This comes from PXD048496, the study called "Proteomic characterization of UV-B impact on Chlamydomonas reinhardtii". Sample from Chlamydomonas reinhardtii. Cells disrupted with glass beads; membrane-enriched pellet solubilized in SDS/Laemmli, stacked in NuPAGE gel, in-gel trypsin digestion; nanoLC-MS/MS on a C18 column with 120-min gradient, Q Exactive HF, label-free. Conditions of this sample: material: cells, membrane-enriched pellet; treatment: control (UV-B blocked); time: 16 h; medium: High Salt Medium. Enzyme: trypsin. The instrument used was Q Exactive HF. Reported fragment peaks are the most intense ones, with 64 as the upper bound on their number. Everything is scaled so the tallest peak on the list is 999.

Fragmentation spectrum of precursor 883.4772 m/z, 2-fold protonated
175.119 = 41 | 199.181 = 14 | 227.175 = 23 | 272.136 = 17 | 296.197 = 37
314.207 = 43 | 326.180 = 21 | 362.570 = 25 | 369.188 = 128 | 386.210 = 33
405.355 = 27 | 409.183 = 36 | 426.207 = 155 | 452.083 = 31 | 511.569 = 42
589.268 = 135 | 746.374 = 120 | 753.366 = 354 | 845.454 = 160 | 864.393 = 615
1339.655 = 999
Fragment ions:
* 175.119 = y1 +R
* 746.374 = y8
* 845.454 = y9 +V
* 1339.655 = y15
* 227.175 = b2 +IL
* 314.207 = b3 +S
* 296.197 = b3-H2O
* 199.181 = a2
Leading candidate: ILSLPAGPGDVSAPATSGR [very likely]
Mods: none; Elemental formula: C76H128N22O26; Theoretical neutral mass: 1764.9370 Da; Precursor mass error: +1.6 ppm; Share of listed intensity explained: 47%; Bonds covered: 6 of 18; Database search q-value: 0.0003; Neutral mass: 1764.940 Da; Residues the ladder does not order: P5-D10, S12-G18